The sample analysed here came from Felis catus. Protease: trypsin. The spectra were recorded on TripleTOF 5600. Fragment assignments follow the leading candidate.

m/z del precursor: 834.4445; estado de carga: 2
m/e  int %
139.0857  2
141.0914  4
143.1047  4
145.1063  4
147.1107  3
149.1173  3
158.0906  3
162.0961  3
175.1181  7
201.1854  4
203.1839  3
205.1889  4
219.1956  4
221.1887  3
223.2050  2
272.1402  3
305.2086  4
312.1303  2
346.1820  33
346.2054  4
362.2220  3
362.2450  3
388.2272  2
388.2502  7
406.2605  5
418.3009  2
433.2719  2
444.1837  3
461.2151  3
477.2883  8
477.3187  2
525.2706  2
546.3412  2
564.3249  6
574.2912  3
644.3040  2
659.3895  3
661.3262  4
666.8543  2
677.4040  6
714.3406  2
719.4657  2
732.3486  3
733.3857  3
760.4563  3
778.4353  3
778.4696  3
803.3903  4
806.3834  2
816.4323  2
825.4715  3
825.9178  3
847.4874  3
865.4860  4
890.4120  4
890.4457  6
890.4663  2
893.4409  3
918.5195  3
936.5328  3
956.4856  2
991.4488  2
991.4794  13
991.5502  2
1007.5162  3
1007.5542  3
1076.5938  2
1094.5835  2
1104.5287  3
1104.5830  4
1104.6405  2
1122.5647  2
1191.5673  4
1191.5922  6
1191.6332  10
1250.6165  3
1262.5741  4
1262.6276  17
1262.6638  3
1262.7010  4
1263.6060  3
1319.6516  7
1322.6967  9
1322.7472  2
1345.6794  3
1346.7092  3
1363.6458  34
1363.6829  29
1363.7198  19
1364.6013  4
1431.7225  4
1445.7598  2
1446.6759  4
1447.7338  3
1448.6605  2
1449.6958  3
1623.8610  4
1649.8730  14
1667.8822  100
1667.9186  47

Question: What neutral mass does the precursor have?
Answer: 1666.874 Da, obtained as 2 × (m/z − 1.00728).

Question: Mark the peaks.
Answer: y1-NH3 at 158.0906, y1 at 175.1181, y2-NH3 at 272.1402, intact tag at 305.2086, y3 at 346.1820, b1 at 406.2605, y4-NH3 at 444.1837, y4 at 461.2151, b2 at 477.2883, b3 at 564.3249, y5 at 574.2912, y6-NH3 at 644.3040, y6 at 661.3262, b4 at 677.4040, y7-H2O at 714.3406, b5-H2O at 760.4563, b5 at 778.4696, y8 at 803.3903, parent-NH3^2 at 825.9178, b6-H2O at 847.4874, b6 at 865.4860, y9 at 890.4457, b7-H2O at 918.5195, b7 at 936.5328, y10 at 991.4794, b8 at 1007.5542, b9-H2O at 1076.5938, b9 at 1094.5835, y11 at 1104.5830, y12 at 1191.5922, y13 at 1262.6276, b11 at 1322.6967, parent at 1667.8822

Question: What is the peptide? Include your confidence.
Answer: [+304.2054]-TASLTSAASIDGNR
Posterior probability: 0.99
Could also be: n/a